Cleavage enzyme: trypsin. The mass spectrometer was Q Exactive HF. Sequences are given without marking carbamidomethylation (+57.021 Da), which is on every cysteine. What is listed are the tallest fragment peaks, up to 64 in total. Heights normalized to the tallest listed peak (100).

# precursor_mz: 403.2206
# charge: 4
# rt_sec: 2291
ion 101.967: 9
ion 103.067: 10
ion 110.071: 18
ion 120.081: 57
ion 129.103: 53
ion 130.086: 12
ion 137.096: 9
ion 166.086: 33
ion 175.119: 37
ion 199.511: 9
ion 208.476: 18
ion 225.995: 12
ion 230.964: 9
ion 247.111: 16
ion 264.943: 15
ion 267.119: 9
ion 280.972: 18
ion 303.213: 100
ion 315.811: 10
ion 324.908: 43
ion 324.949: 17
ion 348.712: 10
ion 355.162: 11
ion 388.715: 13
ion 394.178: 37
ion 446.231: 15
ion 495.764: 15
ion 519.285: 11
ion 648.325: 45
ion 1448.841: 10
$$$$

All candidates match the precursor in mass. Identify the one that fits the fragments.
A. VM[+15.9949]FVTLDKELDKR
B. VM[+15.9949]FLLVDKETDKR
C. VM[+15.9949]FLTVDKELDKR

B, peptide VM[+15.9949]FLLVDKETDKR. Count the b and y ions that match: 4 for A, 9 for B and 4 for C.

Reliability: near certain, 99%
Fragment ions: imm(F) (120.08); y1+ (175.12); b2+ (247.11); y2+ (303.21); y6++ (388.72); b3+ (394.18); y7++ (446.23); y8++ (495.76); y4+ (519.29); y5+ (648.33)